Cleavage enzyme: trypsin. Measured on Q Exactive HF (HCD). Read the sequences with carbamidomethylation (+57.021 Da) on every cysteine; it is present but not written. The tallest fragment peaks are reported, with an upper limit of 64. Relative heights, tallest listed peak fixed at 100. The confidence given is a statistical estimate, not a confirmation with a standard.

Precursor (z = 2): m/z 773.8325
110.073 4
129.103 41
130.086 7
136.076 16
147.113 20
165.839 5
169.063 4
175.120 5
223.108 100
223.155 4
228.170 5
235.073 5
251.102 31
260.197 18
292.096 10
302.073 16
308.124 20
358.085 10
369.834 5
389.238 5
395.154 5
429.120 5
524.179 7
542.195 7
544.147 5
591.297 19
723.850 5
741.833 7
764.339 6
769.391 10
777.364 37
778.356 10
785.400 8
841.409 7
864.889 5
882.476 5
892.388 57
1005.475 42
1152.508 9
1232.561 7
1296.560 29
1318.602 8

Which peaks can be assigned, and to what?
129.103 = y1-18, 130.086 = y1-17, 136.076 = immonium Y, 147.113 = y1, 223.108 = a2, 235.073 = internal SM[Oxidation], 251.102 = b2, 260.197 = y2, 292.096 = internal GSM[Oxidation], 308.124 = b3, 389.238 = y3, 395.154 = b4, 524.179 = b5-18, 542.195 = b5, 591.297 = y5, 741.833 = prec-64(2+), 777.364 = y7, 892.388 = y8, 1005.475 = y9, 1152.508 = y10, 1232.561 = y12-64, 1296.560 = y12

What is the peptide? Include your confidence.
{"SYGSM[Oxidation]LDGESDELK": "confident"}

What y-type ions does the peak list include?
y1, y2, y3, y5, y7, y8, y9, y10 and y12.

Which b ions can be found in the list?
b2, b3, b4 and b5.

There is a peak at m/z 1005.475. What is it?
The m/z 1005.475 peak is y9, meaning the last 9 residues (LDGESDELK), charge 1+.